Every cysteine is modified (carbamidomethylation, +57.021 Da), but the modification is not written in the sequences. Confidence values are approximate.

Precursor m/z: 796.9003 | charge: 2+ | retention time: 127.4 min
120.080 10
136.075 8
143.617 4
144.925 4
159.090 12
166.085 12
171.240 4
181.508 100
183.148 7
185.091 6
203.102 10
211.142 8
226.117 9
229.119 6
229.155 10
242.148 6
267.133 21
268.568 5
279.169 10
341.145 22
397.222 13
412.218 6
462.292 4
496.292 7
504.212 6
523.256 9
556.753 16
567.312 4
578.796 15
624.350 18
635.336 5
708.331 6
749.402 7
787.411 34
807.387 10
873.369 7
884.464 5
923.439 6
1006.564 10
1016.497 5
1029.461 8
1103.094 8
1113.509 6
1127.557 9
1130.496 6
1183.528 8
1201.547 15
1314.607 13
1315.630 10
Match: WIHCFEGVTAIIF
Match confidence: 0.99
Alternatives: none
PTMs: only the fixed ones; Chemical formula: C77H109N17O18S; Theoretical neutral mass: 1591.7857 Da; Mass error: +0.2 ppm; Explained intensity: 22%; Bond coverage: 6 of 12; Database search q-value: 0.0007; Precursor neutral mass: 1591.786 Da; Stretches of unproven order: W1-E6, G7-V8
Peak identities:
166.085	y(1) +F
279.169	y(2) +I
873.369	b(6)
1029.461	b(8) +GV
1130.496	b(9) +T
1201.547	b(10) +A
1314.607	b(11) +I
556.753	b(9)-H2O^2+
1183.528	b(10)-H2O
120.080	imm F
159.090	imm W

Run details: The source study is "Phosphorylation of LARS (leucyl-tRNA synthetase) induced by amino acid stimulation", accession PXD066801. The analysed material came from Homo sapiens. Sample conditions: strain: HEK293T; material: cells; genotype: overexpression of FLAG-tagged LARS; extract: anti-FLAG affinity purification, in-gel digest of LARS band. The digesting enzyme was trypsin. Source instrument: Orbitrap Eclipse.